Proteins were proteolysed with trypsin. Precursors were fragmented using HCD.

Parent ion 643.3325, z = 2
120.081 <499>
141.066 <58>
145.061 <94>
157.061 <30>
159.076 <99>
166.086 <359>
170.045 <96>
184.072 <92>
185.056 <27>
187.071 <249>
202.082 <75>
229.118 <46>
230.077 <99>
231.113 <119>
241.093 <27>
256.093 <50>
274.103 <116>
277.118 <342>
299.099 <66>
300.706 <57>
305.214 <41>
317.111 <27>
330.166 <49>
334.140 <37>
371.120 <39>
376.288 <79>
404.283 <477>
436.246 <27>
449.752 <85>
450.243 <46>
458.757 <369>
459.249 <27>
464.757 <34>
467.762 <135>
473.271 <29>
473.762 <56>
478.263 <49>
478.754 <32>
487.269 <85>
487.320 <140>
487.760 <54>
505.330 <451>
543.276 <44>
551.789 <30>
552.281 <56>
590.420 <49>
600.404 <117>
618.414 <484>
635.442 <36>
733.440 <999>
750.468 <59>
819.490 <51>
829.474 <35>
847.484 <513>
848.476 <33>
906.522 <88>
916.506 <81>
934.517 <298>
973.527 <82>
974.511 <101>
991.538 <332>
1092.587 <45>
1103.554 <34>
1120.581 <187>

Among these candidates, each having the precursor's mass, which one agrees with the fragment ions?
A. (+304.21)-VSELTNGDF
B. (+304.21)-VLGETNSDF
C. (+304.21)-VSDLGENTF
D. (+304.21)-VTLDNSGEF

D; (+304.21)-VTLDNSGEF. Matches among the b and y ions: 4 for A, 3 for B, 3 for C and 9 for D.

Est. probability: 99%
What each peak is:
- b4, 733.440
- b5, 847.484
- immonium F, 120.081
- b3, 618.414
- b1, 404.283
- b2, 505.330
- y1, 166.086
- y2-18, 277.118
- b7, 991.538
- b6, 934.517
- int(GE), 187.071
- b8, 1120.581
- b2-18, 487.320
- b3-18, 600.404
- int(SGE), 274.103
- b7-17, 974.511
- int(DN), 230.077
- int(GE-28), 159.076
- int(SG), 145.061
- int(NS-18), 184.072
- a6, 906.522
- b7-18, 973.527
- b6-18, 916.506
- a1, 376.288
- int(NS), 202.082
- int(DNS-18), 299.099
- a5, 819.490
- int(SGE-18), 256.093
- a3, 590.420
- int(TLD), 330.166
- int(LD), 229.118
- a8, 1092.587
- whole tag, 305.214
- y3-18, 334.140
- b5-18, 829.474
- b8-17, 1103.554
- int(DNS), 317.111